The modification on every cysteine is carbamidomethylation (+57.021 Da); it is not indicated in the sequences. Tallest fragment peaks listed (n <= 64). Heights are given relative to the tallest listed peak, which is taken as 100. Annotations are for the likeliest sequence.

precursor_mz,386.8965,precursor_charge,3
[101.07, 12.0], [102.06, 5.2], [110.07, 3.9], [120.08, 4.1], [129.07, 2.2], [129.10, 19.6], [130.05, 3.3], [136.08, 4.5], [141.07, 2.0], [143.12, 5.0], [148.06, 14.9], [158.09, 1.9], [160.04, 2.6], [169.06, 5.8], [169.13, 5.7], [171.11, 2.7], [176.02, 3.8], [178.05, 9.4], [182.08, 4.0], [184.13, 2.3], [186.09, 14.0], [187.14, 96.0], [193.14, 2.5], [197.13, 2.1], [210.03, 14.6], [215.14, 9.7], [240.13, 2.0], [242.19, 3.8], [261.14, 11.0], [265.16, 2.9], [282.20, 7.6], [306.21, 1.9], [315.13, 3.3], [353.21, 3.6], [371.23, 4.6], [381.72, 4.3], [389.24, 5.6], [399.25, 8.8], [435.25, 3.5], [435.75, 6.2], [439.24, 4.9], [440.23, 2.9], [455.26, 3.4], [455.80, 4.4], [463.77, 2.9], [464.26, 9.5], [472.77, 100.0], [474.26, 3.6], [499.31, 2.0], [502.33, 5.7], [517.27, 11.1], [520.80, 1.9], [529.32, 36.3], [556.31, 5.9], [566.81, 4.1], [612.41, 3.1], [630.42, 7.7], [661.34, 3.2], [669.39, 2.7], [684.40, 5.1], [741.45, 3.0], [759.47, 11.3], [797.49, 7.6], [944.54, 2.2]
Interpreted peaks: y8^2 472.77, a2 187.14, y9^2 529.32, y1 148.06, int. GQ 186.09, immonium Q 101.07, y6 759.47, y2 261.14, b2 215.14, y8-NH3^2 464.26, y5 630.42, y7-NH3^2 435.75, y4 502.33, y3 389.24, immonium E 102.06, int. LG-CO 143.12, y3-H2O 371.23, int. KL 242.19, y9^3 353.21, y7-H2O^2 435.25, int. GQE 315.13, y1-H2O 130.05, y5-H2O 612.41, y6-H2O 741.45, y8-H2O^2 463.77, int. LG 171.11, y8 944.54, b2-H2O 197.13, int. GQ-CO 158.09, y9-NH3^2 520.80
Interpretation: TLGQEKLKLE
Match probability: 99%
Molecular formula: C51H91N13O17; Calculated monoisotopic mass: 1157.6656 Da; Precursor error: +1.8 ppm; Explained intensity: 69%; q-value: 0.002; Protein match: Keratin, type II cytoskeletal 8 (KRT8, P05787); Residues: 153-162; Protein's organism: Homo sapiens; Residues whose order the peaks leave open: G3-Q4

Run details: The analysed material came from Homo sapiens. Human ileum-derived organoids with doxycycline-inducible NEUROG3 were differentiated into enteroendocrine cells to study prohormone processing. CRISPR-Cas9 knockouts of hormone-processing proteases (PCSK1, PCSK2, PCSK1/PCSK2, CPE, CPB1 and others) were compared with parental and wild-type sibling clones by peptidomics of intracellular lysates and stimulated secretomes, in technical triplicates. Recorded for this sample: genotype: wild type. The spectra come from peptides that were not subjected to protease digestion. The instrument in this experiment was Orbitrap Exploris 480.